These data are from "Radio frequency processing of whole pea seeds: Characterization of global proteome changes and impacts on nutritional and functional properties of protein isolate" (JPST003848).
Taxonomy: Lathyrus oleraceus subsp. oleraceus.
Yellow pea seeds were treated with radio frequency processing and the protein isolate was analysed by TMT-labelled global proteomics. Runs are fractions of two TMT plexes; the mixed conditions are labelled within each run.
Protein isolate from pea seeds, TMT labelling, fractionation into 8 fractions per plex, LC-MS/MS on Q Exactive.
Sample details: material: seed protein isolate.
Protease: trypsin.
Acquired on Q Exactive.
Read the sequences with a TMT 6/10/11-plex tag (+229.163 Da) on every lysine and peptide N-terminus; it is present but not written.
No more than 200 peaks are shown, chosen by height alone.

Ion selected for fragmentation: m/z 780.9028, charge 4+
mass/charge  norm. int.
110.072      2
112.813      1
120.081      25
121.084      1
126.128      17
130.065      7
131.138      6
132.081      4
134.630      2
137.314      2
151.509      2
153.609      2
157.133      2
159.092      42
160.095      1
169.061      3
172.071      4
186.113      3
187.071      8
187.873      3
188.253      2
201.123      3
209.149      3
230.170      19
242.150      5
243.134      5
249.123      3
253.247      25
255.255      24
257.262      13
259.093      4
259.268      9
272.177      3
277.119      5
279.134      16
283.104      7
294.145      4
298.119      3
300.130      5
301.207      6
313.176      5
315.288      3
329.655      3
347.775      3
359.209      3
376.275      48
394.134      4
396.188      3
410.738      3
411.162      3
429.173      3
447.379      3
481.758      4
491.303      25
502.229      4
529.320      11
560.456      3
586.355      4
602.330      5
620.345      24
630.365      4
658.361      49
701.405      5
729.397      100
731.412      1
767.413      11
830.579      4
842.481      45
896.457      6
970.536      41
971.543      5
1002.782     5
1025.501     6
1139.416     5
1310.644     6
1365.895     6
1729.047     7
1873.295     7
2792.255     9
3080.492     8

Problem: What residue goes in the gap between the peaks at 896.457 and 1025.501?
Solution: It works out to 129.044, which fits glutamate (E) (residue mass 129.043).

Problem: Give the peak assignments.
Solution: 376.275 y1 +K | 491.303 y2 +D | 620.345 y3 +E | 767.413 y4 +F | 896.457 y5 +E | 1025.501 y6 +E | 301.207 b1 +A | 529.320 b3 +VE | 658.361 b4 +E | 729.397 b5 +A | 842.481 b6 +I | 970.536 b7 +Q | 602.330 y3-H2O | 630.365 a4 | 701.405 a5 | 169.061 int(EG-H2O) | 172.071 int(GN) | 187.071 int(EG) | 242.150 int(IQ) | 243.134 int(LE) | 249.123 int(EF-CO) | 259.093 int(EE) | 277.119 int(EF) | 300.130 int(GNQ) | 429.173 int(EGNQ) | 120.081 immonium F | 159.092 immonium W | 230.170 cleaved tag | 126.128 tag reporter | 131.138 tag reporter | 121.084 immonium F+i | 160.095 immonium W+i | 971.543 b7+i

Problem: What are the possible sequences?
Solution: AVEEAIQWLEGNQLGEVEEFEDK (99%)

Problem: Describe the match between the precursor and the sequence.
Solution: m/z calculated: 780.8999. Resulting error: +3.7 ppm.

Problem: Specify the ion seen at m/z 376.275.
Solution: m/z 376.275 = y1; the last residue (K), charge 1+.